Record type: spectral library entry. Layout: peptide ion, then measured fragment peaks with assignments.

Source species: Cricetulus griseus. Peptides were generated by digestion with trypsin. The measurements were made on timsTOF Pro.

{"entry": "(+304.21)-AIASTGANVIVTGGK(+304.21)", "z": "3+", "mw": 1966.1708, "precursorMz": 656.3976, "mz": [141.080, 144.082, 159.081, 169.088, 171.078, 185.166, 186.116, 201.123, 217.123, 219.139, 225.138, 230.170, 237.129, 239.135, 249.137, 253.242, 255.251, 257.257, 261.270, 265.284, 285.161, 289.133, 293.204, 301.178, 305.220, 327.158, 345.255, 348.263, 349.239, 365.723, 371.242, 376.252, 381.227, 386.230, 397.178, 403.745, 412.761, 413.184, 421.225, 438.757, 451.320, 461.342, 465.358, 488.332, 489.335, 508.341, 519.327, 532.376, 560.373, 564.364, 565.362, 578.302, 599.305, 619.416, 629.391, 646.404, 647.403, 658.061, 665.403, 666.412, 683.342, 687.319, 704.421, 712.428, 721.458, 730.442, 748.453, 764.478, 765.483, 769.443, 787.461, 805.474, 848.510, 858.478, 875.508, 876.511, 878.552, 909.543, 962.560, 989.511, 990.556, 1008.594, 1044.632, 1071.616, 1089.625, 1182.198, 1553.952], "RelativeIntensity": [11, 2, 10, 2, 7, 2, 9, 1, 2, 5, 4, 2, 3, 4, 6, 74, 89, 99, 100, 88, 3, 3, 3, 3, 9, 1, 6, 2, 2, 3, 1, 9, 2, 2, 1, 2, 1, 2, 2, 2, 2, 2, 1, 2, 23, 7, 2, 2, 24, 1, 14, 1, 1, 2, 7, 1, 19, 1, 2, 25, 1, 2, 1, 10, 2, 6, 14, 2, 15, 4, 17, 20, 3, 2, 1, 21, 4, 1, 3, 2, 22, 1, 1, 2, 12, 1, 1], "ion": ["", "", "", "", "", "", "", "", "", "", "", "", "", "", "", "", "", "", "", "", "", "", "", "", "", "", "", "", "", "", "", "b1", "", "", "", "", "", "", "", "", "y1", "a2", "", "", "b2", "y2", "", "a3", "b3", "", "y3", "", "", "", "b4-H2O", "", "b4", "", "", "y4", "", "", "", "", "", "b5-H2O", "b5", "", "y5", "", "b6-H2O", "b6", "", "", "", "b7", "", "", "a8", "", "b8", "", "", "b9-H2O", "b9", "", ""]}
Assignment confidence: high, 99%